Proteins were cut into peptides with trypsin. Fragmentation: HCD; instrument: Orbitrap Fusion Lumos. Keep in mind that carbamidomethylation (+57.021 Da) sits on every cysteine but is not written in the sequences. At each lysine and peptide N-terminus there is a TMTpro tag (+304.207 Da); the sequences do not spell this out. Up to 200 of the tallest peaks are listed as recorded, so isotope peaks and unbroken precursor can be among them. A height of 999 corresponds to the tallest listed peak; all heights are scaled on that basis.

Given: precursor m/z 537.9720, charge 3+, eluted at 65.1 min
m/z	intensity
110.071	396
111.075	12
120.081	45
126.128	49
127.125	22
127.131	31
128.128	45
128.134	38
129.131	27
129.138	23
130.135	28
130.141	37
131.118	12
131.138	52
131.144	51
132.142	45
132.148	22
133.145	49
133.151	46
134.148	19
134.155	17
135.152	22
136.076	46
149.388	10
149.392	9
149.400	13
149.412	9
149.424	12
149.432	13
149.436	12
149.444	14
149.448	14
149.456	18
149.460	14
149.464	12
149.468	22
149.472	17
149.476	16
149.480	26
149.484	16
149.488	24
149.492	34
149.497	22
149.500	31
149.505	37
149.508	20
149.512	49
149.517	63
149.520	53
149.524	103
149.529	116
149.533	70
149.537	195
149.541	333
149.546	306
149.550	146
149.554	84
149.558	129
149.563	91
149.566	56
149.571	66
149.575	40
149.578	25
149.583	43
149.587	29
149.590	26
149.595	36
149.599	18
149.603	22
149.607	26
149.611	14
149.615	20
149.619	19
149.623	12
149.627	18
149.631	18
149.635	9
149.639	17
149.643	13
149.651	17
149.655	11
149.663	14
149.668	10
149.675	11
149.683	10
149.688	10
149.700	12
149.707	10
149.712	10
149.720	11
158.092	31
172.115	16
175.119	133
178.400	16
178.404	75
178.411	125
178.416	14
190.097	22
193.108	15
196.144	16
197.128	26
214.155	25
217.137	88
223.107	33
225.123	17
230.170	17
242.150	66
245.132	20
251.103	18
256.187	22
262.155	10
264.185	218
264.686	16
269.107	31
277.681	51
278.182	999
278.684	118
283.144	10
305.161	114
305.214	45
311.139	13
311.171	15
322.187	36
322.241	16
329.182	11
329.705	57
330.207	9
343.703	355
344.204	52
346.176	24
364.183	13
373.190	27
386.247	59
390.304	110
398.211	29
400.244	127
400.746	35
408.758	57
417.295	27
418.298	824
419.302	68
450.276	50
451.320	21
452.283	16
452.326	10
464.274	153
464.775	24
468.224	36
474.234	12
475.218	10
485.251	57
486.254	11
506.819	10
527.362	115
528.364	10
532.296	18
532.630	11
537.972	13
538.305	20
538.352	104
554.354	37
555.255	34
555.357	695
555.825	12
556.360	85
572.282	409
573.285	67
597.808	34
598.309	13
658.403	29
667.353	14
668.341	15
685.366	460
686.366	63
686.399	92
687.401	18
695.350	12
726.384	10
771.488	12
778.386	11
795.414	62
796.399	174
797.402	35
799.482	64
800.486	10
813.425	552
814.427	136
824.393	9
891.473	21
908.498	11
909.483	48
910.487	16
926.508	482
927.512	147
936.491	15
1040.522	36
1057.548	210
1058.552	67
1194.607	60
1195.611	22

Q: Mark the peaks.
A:
ion	m/z
H immonium	110.071
H immonium iso1	111.075
F immonium	120.081
tag reporter	126.128
tag reporter	127.125
tag reporter	127.131
tag reporter	128.128
tag reporter	128.134
tag reporter	129.131
tag reporter	129.138
tag reporter	130.135
tag reporter	130.141
tag reporter	131.138
tag reporter	131.144
tag reporter	132.142
tag reporter	132.148
tag reporter	133.145
tag reporter	133.151
tag reporter	134.148
tag reporter	134.155
tag reporter	135.152
Y immonium	136.076
y1-NH3	158.092
y1	175.119
internal LQ-CO	214.155
internal ML-CO	217.137
internal SY-CO	223.107
internal LQ	242.150
internal ML	245.132
internal SY	251.103
internal HM	269.107
b2 2+	278.182
b2 2+ iso1	278.684
internal YF-CO	283.144
y2-NH3	305.161
whole tag	305.214
internal YF	311.139
internal QIS-H2O	311.171
y2	322.187
internal QIS	329.182
b3 2+	343.703
b3 2+ iso1	344.204
internal MLQ	373.190
a1	390.304
y6-H2O 2+	398.211
b4 2+	400.244
b4 2+ iso1	400.746
b1	418.298
b1 iso1	419.302
b5 2+	464.274
b5 2+ iso1	464.775
y3-NH3	468.224
y3	485.251
y3 iso1	486.254
a2	527.362
a2 iso1	528.364
parent-NH3 3+	532.296
parent-NH3 3+ iso1	532.630
parent 3+	537.972
parent 3+ iso1	538.305
y4-NH3	555.255
b2	555.357
b2 iso1	556.360
y4	572.282
y4 iso1	573.285
y9 2+	597.808
y9 2+ iso1	598.309
a3	658.403
y5-H2O	667.353
y5-NH3	668.341
y5	685.366
y5 iso1	686.366
b3	686.399
b3 iso1	687.401
a4	771.488
y6-H2O	795.414
y6-NH3	796.399
y6-NH3 iso1	797.402
b4	799.482
b4 iso1	800.486
y6	813.425
y6 iso1	814.427
y7-H2O	908.498
y7-NH3	909.483
y7-NH3 iso1	910.487
y7	926.508
y7 iso1	927.512
y8-NH3	1040.522
y8	1057.548
y8 iso1	1058.552
y9	1194.607
y9 iso1	1195.611

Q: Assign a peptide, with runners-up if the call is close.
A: LHMLQISYFR
Confidence in the match: very high, 99%
Other candidates: none in contention

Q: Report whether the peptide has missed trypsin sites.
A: No.

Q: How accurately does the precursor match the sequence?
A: The error is +0.9 ppm relative to the theoretical m/z of 537.9715.

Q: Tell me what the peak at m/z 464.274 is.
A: You are looking at b5 2+ at m/z 464.274, which corresponds to the first 5 residues (LHMLQ), charge 2+.

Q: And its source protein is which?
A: Endothelial protein C receptor (PROCR, Q9UNN8), residues 28 to 37.